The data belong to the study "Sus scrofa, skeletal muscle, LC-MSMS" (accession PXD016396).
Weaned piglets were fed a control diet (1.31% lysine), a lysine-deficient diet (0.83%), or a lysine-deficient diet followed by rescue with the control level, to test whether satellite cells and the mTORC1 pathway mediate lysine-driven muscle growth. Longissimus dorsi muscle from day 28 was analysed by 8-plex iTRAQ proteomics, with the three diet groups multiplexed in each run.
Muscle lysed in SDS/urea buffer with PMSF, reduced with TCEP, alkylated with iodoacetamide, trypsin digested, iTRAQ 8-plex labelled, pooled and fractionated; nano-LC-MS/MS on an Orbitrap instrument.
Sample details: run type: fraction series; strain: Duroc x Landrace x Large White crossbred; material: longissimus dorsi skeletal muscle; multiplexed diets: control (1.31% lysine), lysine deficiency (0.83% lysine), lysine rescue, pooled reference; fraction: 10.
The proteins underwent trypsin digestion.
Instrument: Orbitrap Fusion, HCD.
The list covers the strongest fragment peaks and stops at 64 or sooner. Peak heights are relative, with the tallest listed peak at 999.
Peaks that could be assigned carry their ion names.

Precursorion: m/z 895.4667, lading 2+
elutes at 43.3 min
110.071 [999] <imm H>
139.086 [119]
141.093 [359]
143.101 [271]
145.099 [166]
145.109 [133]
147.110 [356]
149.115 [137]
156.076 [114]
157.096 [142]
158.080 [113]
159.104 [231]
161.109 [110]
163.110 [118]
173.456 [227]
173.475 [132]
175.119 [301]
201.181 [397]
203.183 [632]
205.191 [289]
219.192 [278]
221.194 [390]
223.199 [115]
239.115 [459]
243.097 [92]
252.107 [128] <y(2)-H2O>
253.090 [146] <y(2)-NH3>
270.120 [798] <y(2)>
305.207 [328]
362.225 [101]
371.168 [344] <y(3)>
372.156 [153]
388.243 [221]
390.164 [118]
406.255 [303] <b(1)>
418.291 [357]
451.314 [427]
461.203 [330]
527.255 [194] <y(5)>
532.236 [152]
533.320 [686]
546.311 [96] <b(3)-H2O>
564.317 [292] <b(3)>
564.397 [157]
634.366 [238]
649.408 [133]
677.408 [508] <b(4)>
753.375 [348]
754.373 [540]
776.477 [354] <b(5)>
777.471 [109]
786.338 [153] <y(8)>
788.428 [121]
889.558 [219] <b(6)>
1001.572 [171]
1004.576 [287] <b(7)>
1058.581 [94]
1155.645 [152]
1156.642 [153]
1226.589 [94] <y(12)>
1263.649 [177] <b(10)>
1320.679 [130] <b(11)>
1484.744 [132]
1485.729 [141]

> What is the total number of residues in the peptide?
The peptide has 15 residues.

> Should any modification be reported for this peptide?
Yes, it is modified: an iTRAQ 8-plex tag on the N-terminus.

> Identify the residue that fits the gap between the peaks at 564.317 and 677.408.
The observed gap, 113.091, agrees with the residue mass of leucine or isoleucine (L/I), 113.084.

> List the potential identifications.
#1 [iTRAQ8plex]-TTGIVLDSGDGVTHN: 0.99

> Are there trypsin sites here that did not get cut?
The peptide contains none.

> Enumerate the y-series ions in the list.
y2, y3, y5, y8 and y12.

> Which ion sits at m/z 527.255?
m/z 527.255 is y(5): the last 5 residues (GVTHN), charge 1+.

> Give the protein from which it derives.
Actin, alpha skeletal muscle (ACTA1, P68137), residues 150 to 164 (not unique: other genes encoding it, 19).